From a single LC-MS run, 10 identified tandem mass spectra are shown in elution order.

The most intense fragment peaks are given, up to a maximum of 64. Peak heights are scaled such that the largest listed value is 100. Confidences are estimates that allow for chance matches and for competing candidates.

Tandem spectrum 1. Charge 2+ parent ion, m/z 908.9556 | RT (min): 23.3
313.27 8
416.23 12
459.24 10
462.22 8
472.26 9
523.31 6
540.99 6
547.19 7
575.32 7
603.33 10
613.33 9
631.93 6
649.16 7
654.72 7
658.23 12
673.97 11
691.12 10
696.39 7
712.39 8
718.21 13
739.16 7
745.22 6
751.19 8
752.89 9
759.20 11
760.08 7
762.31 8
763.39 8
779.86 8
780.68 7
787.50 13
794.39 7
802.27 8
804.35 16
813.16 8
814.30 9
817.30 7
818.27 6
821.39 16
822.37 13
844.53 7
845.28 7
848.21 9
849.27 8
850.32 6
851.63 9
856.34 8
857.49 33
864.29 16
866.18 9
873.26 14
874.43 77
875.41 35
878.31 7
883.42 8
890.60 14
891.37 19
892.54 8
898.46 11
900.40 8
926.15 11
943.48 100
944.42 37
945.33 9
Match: SVIATMGDVWVPWAER
Estimated probability: 85%
Modified residues: none; Calculated monoisotopic mass: 1815.8978 Da; Error: -0.6 ppm; Backbone bonds with an ion: 4 of 15; Order not fixed by the main ion series: S1-T5, G7-V9, W10-V11, P12-R16
Annotation:
472.26: b5
575.32: a6
603.33: b6
658.23: y5
856.34: b9-H2O or y15-H2O++
874.43: b9
875.41: b9 M+1
943.48: y7
944.42: y7 M+1

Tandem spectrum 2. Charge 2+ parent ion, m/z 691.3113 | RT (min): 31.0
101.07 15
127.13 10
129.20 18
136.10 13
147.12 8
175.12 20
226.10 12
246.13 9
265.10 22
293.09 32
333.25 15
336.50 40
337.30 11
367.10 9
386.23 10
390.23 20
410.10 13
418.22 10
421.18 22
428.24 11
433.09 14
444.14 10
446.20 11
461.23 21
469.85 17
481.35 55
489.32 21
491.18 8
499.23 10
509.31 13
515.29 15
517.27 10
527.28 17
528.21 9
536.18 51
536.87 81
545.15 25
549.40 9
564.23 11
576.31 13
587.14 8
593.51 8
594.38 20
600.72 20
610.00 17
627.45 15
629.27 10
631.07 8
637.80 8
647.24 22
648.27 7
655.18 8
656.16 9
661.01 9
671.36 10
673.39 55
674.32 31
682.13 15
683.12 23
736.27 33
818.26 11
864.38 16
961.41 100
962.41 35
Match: YEQPKC(cam)DNTAR
Estimated probability: 99%
Modified residues: carbamidomethylation on C6; Calculated monoisotopic mass: 1380.6092 Da; Error: -0.8 ppm; Backbone bonds with an ion: 9 of 10; Order not fixed by the main ion series: N8-T9
Annotation:
175.12: y1
246.13: y2
265.10: a2
293.09: b2
421.18: b3
461.23: y4
481.35: y8++
576.31: y5
610.00: y10++
629.27: b5-NH3
736.27: y6
864.38: y7
961.41: y8
962.41: y8 M+1

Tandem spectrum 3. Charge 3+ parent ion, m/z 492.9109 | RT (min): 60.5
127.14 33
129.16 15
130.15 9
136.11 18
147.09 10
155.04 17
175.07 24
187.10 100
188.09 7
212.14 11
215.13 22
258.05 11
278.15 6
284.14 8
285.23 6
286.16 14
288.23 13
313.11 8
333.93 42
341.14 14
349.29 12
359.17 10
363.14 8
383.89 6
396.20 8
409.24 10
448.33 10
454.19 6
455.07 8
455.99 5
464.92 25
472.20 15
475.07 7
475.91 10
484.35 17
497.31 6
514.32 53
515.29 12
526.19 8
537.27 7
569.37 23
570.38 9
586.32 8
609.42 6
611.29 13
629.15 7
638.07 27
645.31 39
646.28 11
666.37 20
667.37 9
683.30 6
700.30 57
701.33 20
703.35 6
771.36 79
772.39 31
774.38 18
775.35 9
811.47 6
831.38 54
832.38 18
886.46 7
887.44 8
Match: DSGSDKLYYVTTK
Estimated probability: 90%
Modified residues: none; Calculated monoisotopic mass: 1475.7144 Da; Error: -2.4 ppm; Backbone bonds with an ion: 8 of 12; Order not fixed by the main ion series: D1-S2, S4-K6
Annotation:
129.16: y1-H2O
136.11: imm Y
147.09: y1
175.07: a2 or y3++
349.29: y3
448.33: y4
609.42: y10++
611.29: y5
638.07: y11++
703.35: b7
774.38: y6
775.35: y6 M+1
887.44: y7

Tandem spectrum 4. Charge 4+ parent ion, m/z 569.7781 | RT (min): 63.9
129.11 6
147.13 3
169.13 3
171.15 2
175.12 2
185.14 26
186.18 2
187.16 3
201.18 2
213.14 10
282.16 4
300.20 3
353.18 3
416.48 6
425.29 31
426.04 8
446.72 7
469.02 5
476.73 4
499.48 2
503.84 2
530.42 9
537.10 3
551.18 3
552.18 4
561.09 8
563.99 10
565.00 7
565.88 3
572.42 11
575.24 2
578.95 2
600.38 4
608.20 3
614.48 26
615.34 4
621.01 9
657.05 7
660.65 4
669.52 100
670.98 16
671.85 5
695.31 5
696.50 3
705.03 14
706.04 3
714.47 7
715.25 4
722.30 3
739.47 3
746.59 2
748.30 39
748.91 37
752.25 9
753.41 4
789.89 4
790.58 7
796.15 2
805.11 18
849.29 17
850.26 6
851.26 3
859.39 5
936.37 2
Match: KLAC(cam)SRDEVPALSPGSC(cam)C(cam)LR
Estimated probability: 99%
Modified residues: carbamidomethylation on C4, carbamidomethylation on C17 and carbamidomethylation on C18; Calculated monoisotopic mass: 2275.0871 Da; Error: -1.7 ppm; Backbone bonds with an ion: 9 of 19; Order not fixed by the main ion series: K1-V9, C17-L19
Annotation:
175.12: y1
425.29: y7++
530.42: b9++
561.09: y10++
578.95: b10++
608.20: y4
614.48: b11++
670.98: b12++
695.31: y5
696.50: y5 M+1
752.25: y6
753.41: y6 M+1
849.29: y7
850.26: y7 M+1
936.37: y8

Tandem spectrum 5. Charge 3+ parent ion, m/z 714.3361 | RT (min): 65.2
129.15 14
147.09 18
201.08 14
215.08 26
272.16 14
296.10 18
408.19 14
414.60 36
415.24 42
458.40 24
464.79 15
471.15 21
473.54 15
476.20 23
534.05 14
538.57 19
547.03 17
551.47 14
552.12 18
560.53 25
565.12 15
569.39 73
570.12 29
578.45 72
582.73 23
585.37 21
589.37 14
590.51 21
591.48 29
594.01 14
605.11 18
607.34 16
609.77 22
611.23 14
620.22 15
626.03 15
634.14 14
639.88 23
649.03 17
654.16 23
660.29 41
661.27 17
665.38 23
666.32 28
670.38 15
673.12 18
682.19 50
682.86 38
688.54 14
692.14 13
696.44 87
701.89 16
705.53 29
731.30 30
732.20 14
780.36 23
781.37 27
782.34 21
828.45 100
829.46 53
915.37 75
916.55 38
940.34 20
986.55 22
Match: (ac)-ATVNHTNC(cam)NTASPAALEEAK
Estimated probability: 99%
Modified residues: acetylation on the N-terminus and carbamidomethylation on C8; Calculated monoisotopic mass: 2139.9855 Da; Error: +0.5 ppm; Backbone bonds with an ion: 12 of 19; Order not fixed by the main ion series: A1-T2, V3-T6, N9-T10, E17-A19
Annotation:
147.09: y1
201.08: y2-NH3
215.08: b2
296.10: b3-H2O
414.60: y8++
458.40: y9++
476.20: y4
569.39: b10-H2O++
578.45: b10++
589.37: y5
660.29: y6
661.27: y6 M+1
666.32: b6
731.30: y7
732.20: y7 M+1
780.36: b7
828.45: y8
829.46: y8 M+1
915.37: y9
916.55: y9 M+1
940.34: b8
986.55: y10

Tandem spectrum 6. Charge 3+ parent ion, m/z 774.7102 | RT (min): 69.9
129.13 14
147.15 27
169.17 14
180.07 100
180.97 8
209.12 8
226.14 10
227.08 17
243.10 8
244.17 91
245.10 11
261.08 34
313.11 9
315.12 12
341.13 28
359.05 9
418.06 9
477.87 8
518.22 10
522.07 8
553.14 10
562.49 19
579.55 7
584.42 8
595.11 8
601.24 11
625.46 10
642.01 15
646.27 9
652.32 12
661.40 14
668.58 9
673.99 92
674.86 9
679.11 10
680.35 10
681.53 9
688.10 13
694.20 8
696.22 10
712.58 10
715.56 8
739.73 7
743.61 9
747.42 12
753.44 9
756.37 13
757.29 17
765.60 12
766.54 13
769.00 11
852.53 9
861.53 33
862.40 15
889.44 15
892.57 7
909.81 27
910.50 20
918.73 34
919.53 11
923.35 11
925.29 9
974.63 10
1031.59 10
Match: LM(ox)PENPTYGETAIEVSSKDPK
Estimated probability: 90%
Modified residues: oxidation on M2; Calculated monoisotopic mass: 2321.1097 Da; Error: -0.4 ppm; Backbone bonds with an ion: 8 of 20; Order not fixed by the main ion series: L1-M2, P3-N5, P6-T11, A12-I13, E14-V15, S16-K18
Annotation:
129.13: y1-H2O
147.15: y1
180.07: y3++
226.14: y2-H2O
243.10: b2-H2O
244.17: y2
261.08: b2
579.55: y11-NH3++
601.24: b5
625.46: b11++
661.40: y6
769.00: prec-H2O+++
861.53: y16++
889.44: y8
918.73: y17++ or b17++

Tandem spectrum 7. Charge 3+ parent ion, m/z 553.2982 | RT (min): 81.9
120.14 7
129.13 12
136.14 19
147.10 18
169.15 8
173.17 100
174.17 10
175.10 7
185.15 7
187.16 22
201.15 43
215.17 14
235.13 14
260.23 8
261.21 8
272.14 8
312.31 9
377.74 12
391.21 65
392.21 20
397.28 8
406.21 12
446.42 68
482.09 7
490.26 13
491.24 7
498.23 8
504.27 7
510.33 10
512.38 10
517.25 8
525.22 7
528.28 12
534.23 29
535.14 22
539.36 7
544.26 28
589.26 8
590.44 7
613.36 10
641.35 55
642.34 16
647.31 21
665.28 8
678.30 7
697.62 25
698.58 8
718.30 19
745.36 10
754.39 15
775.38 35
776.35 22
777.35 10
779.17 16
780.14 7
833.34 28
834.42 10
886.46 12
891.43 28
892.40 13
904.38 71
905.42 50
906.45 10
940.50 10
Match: RANVSIIADAIQC(cam)AR
Estimated probability: 99%
Modified residues: carbamidomethylation on C13; Calculated monoisotopic mass: 1656.8730 Da; Error: -0.1 ppm; Backbone bonds with an ion: 8 of 14; Order not fixed by the main ion series: R1-S5, C13-R15
Annotation:
129.13: a1
377.74: b7++
406.21: y3
510.33: b5-H2O
528.28: b5
534.23: y4
613.36: a6
641.35: b6
642.34: b6 M+1
647.31: y5
718.30: y6
754.39: b7
833.34: y7
834.42: y7 M+1
904.38: y8
905.42: y8 M+1
940.50: b9

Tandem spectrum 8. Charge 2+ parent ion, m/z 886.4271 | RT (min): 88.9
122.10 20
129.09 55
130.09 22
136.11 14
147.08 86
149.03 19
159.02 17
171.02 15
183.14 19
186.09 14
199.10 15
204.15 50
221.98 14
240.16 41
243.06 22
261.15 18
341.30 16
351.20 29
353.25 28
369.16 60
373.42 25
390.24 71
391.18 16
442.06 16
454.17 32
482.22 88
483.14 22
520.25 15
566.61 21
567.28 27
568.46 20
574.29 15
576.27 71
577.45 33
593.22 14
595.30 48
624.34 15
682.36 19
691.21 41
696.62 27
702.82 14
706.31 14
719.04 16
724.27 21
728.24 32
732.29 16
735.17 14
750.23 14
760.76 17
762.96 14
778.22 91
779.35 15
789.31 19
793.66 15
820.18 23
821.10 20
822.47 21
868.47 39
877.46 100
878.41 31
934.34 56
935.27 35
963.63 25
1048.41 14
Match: (pyro)-QKELLENGVSDGEWGK
Estimated probability: 99%
Modified residues: cyclisation to pyroglutamate on the N-terminus; Calculated monoisotopic mass: 1770.8424 Da; Error: -1.6 ppm; Backbone bonds with an ion: 12 of 15; Order not fixed by the main ion series: Q1-K2, G8-V9, G12-E13
Annotation:
129.09: y1-H2O
147.08: y1
159.02: imm W
186.09: y2-H2O
204.15: y2
240.16: b2
351.20: b3-H2O
369.16: b3
390.24: y3
391.18: y3 M+1
482.22: b4
483.14: b4 M+1
567.28: a5
576.27: y5
577.45: y5 M+1
595.30: b5
691.21: y6
706.31: b6-H2O
724.27: b6
778.22: y7
779.35: y7 M+1
934.34: y9
935.27: y9 M+1
1048.41: y10

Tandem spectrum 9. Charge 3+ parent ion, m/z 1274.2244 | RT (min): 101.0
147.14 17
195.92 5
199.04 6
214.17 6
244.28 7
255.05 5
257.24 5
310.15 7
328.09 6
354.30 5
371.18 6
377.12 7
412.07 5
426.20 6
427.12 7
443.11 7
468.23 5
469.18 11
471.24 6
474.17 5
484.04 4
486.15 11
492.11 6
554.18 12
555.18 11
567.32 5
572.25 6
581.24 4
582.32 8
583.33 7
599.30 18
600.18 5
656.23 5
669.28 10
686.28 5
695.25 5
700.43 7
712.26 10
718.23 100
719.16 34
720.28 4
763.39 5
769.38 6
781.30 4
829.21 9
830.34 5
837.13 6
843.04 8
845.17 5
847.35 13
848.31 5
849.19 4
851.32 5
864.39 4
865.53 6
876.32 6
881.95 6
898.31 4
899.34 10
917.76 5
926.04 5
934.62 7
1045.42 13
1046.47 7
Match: QLEDILSTYC(cam)VDNNQGGPAEEGAQGEPTEPEDTEK
Estimated probability: 90%
Modified residues: carbamidomethylation on C10; Calculated monoisotopic mass: 3819.6541 Da; Error: -0.7 ppm; Backbone bonds with an ion: 10 of 34; Order not fixed by the main ion series: Q1-E3, S7-E26, P27-T28, P30-E31, T33-E34
Annotation:
147.14: y1
214.17: a2
371.18: b3
377.12: y3
468.23: b4-H2O
469.18: b4-NH3
474.17: y4-H2O
486.15: b4
492.11: y4
581.24: b5-H2O
582.32: b5-NH3
599.30: b5
600.18: b5 M+1
712.26: b6
718.23: y6
719.16: y6 M+1
829.21: y7-H2O
847.35: y7
848.31: y7 M+1
1045.42: y9

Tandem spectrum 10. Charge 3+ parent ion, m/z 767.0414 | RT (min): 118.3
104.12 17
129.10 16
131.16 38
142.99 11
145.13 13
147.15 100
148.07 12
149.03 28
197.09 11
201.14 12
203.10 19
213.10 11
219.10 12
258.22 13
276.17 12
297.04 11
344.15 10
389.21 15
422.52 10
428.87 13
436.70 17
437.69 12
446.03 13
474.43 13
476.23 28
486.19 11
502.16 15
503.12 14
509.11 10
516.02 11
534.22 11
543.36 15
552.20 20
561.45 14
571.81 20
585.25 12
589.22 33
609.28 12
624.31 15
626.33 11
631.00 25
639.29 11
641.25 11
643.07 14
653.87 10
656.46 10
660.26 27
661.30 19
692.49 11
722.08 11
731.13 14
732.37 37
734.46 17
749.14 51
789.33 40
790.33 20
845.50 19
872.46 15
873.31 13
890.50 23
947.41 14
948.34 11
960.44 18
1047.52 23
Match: (pyro)-QVQHLAETGSSMSDLTELLEK
Estimated probability: 99%
Modified residues: cyclisation to pyroglutamate on the N-terminus; Calculated monoisotopic mass: 2298.1049 Da; Error: -1.1 ppm; Backbone bonds with an ion: 14 of 20; Order not fixed by the main ion series: Q1-H4, T8-G9, T16-E17
Annotation:
104.12: imm M
129.10: y1-H2O
147.15: y1
276.17: y2
389.21: y3
474.43: b9++
476.23: b4
502.16: y4
552.20: b11-H2O++
561.45: b11++
589.22: b5
660.26: b6
732.37: y6
789.33: b7
790.33: b7 M+1
845.50: y7
890.50: b17-H2O++ or b8
947.41: b9
948.34: b9 M+1
960.44: y8
1047.52: y9

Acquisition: Sample species: Mus musculus. Experimental condition: material: foetal testis; time: embryonic day 16.5; genotype: wild type; treatment: benzonase; extract: anti-HA immunoprecipitation. Cleaved with trypsin. The instrument was Orbitrap Fusion Lumos, and the fragmentation method was HCD. Low-resolution MS/MS; allow 0.5 m/z on fragment masses.